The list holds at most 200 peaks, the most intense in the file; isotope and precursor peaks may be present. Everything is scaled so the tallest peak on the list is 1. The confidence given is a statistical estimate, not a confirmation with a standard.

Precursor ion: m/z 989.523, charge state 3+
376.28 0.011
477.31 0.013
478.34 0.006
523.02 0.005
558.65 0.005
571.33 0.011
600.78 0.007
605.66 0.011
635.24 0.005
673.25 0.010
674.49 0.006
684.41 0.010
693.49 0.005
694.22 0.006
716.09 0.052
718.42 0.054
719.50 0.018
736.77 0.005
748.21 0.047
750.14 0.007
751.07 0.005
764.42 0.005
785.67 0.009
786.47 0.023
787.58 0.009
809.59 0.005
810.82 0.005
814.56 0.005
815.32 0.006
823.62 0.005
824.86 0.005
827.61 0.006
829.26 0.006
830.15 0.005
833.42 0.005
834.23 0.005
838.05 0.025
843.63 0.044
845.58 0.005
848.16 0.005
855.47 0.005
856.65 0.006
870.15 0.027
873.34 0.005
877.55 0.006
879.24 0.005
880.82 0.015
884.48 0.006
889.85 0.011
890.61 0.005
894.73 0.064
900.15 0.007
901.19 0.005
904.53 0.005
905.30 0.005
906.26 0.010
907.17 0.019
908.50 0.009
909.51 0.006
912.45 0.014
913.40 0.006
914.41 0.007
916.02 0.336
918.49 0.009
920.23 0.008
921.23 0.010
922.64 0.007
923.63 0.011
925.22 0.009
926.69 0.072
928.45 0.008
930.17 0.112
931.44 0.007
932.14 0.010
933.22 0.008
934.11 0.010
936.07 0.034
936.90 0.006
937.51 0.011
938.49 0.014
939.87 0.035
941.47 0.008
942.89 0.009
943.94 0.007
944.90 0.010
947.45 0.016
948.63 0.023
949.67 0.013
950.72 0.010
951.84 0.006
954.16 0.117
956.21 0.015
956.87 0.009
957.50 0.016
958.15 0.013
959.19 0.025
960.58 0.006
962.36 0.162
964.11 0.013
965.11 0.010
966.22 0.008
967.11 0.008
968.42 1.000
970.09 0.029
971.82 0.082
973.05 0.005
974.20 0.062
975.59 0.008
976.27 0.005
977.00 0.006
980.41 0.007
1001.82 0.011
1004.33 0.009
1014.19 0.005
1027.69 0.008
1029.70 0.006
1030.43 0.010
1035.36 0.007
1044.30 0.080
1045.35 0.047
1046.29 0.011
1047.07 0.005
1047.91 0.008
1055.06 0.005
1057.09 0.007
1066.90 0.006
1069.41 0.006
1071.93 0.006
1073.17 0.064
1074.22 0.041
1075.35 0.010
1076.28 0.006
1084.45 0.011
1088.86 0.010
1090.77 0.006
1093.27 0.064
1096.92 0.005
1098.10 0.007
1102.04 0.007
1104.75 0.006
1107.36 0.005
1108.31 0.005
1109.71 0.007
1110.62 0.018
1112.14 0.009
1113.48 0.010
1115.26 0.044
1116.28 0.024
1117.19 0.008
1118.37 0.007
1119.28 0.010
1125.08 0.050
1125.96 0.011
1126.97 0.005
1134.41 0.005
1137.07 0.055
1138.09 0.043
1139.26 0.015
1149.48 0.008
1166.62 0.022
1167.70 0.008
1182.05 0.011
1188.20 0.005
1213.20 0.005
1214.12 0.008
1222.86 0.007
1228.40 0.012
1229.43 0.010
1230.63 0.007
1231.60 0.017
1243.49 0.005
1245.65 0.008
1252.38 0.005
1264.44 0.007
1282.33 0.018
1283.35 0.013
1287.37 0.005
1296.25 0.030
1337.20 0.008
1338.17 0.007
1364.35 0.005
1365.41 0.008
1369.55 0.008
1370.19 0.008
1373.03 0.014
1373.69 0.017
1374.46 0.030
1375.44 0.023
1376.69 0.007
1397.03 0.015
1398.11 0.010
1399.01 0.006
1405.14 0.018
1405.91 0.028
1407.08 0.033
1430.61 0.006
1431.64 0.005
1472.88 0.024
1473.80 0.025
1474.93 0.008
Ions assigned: y_4 at 718.42; y_7 at 1044.30; y_8 at 1115.26; y_12++ at 916.02; y_17++ at 1166.62; b_4 at 748.21; b_8 at 1137.07; b_13++ at 962.36; b_16++ at 1125.08; b_19++ at 1296.25; y_6-NH3 at 930.17; y_4 isotope at 719.50; y_7 isotope at 1045.35; y_8 isotope at 1116.28; b_8 isotope at 1138.09
Top hit: (tmt)-M(ox)EEIC(cam)GGDK(tmt)PFLAPNDLQTK(tmt) (confident)
Theoretical neutral mass: 2965.5498 Da
Explained intensity: 25%
Bond coverage: 7 of 19
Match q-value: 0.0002
Observed mass: 2965.547 Da

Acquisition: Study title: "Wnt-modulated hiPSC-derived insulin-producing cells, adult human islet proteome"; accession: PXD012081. Species sampled: Homo sapiens. Proteolysis was carried out with trypsin. Acquired on Orbitrap Fusion with CID. Fragment masses are of low resolution, good to about 0.5 m/z.